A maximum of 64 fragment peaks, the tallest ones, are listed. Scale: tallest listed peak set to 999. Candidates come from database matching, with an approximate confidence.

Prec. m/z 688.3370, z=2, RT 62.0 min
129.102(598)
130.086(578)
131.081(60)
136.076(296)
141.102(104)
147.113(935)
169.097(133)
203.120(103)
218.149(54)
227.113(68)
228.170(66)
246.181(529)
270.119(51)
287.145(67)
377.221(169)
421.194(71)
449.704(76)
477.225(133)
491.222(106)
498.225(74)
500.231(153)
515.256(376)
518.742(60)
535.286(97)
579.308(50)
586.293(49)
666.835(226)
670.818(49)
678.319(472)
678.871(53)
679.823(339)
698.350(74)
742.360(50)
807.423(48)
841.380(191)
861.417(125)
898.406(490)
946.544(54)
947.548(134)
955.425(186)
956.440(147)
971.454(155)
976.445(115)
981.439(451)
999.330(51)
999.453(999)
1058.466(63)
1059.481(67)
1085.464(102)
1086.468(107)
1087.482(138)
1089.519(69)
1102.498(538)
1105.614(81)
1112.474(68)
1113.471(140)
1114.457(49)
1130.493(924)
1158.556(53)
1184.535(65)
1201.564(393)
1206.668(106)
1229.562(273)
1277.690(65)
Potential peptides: {"(+43.01)-SRIDYYGTMVK": 0.85}
Mods: carbamylation on the N-terminus
Precursor mass error: -0.5 ppm
Bonds covered: 9 of 10
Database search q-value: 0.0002
From protein: Digestive cysteine proteinase 2 (LOC113494464, A0A7E5VJZ2)
Residues: 57-67
Observed mass: 1374.659 Da
Residues the ladder does not order: S1-R2
Ions assigned: 147.11 y1, 246.18 y2, 377.22 y3, 535.29 y5, 698.35 y6, 861.42 y7, 976.45 y8, 1089.52 y9, 287.15 b2, 515.26 b4, 678.32 b5, 841.38 b6, 421.19 b6++, 898.41 b7, 449.70 b7++, 999.45 b8, 500.23 b8++, 1130.49 b9, 1229.56 b10, 129.10 y1-H2O, 130.09 y1-NH3, 228.17 y2-H2O, 270.12 b2-NH3, 498.23 b4-NH3, 981.44 b8-H2O, 491.22 b8-H2O++, 1112.47 b9-H2O, 1113.47 b9-NH3, 971.45 a8, 1102.50 a9, 1201.56 a10, 679.82 p-NH3++, 136.08 imm Y

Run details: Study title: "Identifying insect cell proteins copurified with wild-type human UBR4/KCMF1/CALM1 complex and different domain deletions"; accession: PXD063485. Material from Trichoplusia ni was analysed. Digestion of the proteins employed trypsin. Fragment spectra were generated by HCD and measured on Orbitrap Exploris 480.